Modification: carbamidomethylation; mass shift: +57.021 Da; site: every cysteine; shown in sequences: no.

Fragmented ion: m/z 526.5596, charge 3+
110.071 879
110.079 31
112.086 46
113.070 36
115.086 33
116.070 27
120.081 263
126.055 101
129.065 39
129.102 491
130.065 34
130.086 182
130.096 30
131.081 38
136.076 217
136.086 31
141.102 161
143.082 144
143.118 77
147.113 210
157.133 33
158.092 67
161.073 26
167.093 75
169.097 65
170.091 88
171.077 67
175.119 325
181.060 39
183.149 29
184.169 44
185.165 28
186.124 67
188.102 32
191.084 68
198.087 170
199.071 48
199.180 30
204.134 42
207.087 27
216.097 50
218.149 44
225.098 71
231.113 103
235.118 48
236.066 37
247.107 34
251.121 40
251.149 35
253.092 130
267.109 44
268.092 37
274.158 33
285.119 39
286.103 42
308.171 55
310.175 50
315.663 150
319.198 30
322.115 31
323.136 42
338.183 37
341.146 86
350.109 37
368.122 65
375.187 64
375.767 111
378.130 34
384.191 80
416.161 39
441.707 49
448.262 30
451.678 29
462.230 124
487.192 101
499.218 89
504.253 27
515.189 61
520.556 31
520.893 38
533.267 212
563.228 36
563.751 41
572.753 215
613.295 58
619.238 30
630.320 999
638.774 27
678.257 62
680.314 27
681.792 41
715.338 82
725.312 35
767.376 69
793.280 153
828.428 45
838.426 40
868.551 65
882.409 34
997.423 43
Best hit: QSSMFDDHPASAER, secure
Molecular formula: C64H96N20O25S; Theoretical neutral mass: 1576.6576 Da; Cleavages seen: 11 of 13; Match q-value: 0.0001; Protein match: Metalloprotease LoiP (loiP, P25894); Protein positions: 225-238; Neutral mass: 1576.657 Da
Ions assigned:
- 630.320: y6
- 110.071: H immonium
- 175.119: y1
- 120.081: F immonium
- 572.753: y10++
- 533.267: y5
- 198.087: b2-H2O
- 141.102: internal-PA-CO
- 793.280: b7-H2O
- 315.663: y6++
- 253.092: internal-DH
- 462.230: y4
- 499.218: y9++
- 384.191: y7++
- 225.098: internal-DH-CO
- 767.376: y7
- 158.092: y1-NH3
- 169.097: internal-PA
- 368.122: internal-DDH
- 375.187: y7-H2O++
- 678.257: b6-H2O
- 515.189: internal-FDDH
- 613.295: y6-NH3
- 216.097: b2
- 441.707: y8++
- 235.118: internal-HP
- 199.071: b2-NH3
- 112.086: R-NH3 immonium
- 997.423: y9
- 286.103: b3-NH3
- 563.751: y10-H2O++
- 681.792: y12++
- 285.119: b3-H2O
- 416.161: b4-H2O
- 520.893: precursor-H2O+++ iso1
- 563.228: b5-H2O
- 725.312: y13++
- 882.409: y8
- 378.130: internal-FDD
- 188.102: y3++
- 520.556: precursor-H2O+++

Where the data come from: The sample comes from Escherichia coli. Enzymatic digestion was performed using trypsin. For these measurements the instrument was Q Exactive and fragmentation was done by HCD.